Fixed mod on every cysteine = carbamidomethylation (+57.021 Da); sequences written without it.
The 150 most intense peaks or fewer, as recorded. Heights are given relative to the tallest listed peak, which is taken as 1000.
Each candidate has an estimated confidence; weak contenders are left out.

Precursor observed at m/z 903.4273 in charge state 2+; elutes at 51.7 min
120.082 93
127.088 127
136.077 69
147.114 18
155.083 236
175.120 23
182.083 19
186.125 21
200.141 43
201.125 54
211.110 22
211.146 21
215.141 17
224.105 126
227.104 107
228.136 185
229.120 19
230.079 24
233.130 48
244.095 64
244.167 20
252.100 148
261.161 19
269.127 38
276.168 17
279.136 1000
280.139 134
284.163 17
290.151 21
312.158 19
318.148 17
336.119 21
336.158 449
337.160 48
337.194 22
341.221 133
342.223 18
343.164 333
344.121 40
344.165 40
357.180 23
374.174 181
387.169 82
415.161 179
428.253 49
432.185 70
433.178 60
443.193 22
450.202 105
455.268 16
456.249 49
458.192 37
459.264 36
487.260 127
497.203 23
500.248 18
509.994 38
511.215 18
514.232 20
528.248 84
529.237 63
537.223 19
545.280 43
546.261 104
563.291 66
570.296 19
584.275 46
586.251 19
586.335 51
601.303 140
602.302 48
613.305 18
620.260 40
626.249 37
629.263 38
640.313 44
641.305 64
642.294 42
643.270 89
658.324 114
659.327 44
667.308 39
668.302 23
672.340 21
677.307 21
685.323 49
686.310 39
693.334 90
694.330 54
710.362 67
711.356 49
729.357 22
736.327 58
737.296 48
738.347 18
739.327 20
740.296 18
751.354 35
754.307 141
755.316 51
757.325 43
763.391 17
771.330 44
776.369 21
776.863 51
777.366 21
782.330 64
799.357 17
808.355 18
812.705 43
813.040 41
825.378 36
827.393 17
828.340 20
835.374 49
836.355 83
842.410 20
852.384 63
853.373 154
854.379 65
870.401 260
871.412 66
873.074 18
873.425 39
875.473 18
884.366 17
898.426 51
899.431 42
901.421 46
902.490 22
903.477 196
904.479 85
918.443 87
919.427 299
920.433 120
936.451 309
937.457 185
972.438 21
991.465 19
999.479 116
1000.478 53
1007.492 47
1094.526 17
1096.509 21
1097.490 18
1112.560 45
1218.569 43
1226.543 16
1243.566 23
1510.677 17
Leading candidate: VQDINDNAPEFLNGPY
Reliability: almost certain, 99%
PTMs: none
Theoretical neutral mass: 1804.8268 Da
Precursor error: +7.3 ppm
Protein match: Cadherin-8 (CDH8, P55286)
Position in protein: 157-172
Taxon: Homo sapiens
Observed mass: 1804.840 Da
Residues the ladder does not order: V1-Q2, P9-E10
Fragment matches:
120.082,immonium F
127.088,GP-28 internal
136.077,immonium Y
155.083,GP internal
182.083,y1
200.141,a2
201.125,DI-28 internal
211.110,b2-17
227.104,PE internal
228.136,b2
229.120,DI internal
230.079,ND internal
244.095,QD internal
261.161,FL internal
269.127,NGP internal
279.136,y2
280.139,y2 isotope
318.148,y3-18
336.158,y3
337.160,y3 isotope
343.164,b3
344.121,NDN internal
344.165,b3 isotope
357.180,QDI internal
374.174,PEF internal
415.161,NDNA internal
428.253,a4
433.178,y4-17
450.202,y4
456.249,b4
458.192,DIND internal
487.260,PEFL internal
546.261,y5-17
563.291,y5
570.296,b5
601.303,PEFLN internal
602.302,PEFLN internal isotope
658.324,PEFLNG internal
659.327,PEFLNG internal isotope
667.308,b6-18
685.323,b6
693.334,y6-17
710.362,y6
782.330,b7-17
799.357,b7
842.410,a8
852.384,b8-18
853.373,b8-17
854.379,b8-17 isotope
870.401,b8
918.443,y8-18
919.427,y8-17
920.433,y8-17 isotope
936.451,y8
937.457,y8 isotope
1007.492,y9
1096.509,b10
1226.543,b11-17
1243.566,b11

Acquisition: The biological source of the sample is Homo sapiens. Fragmentation was done with HCD.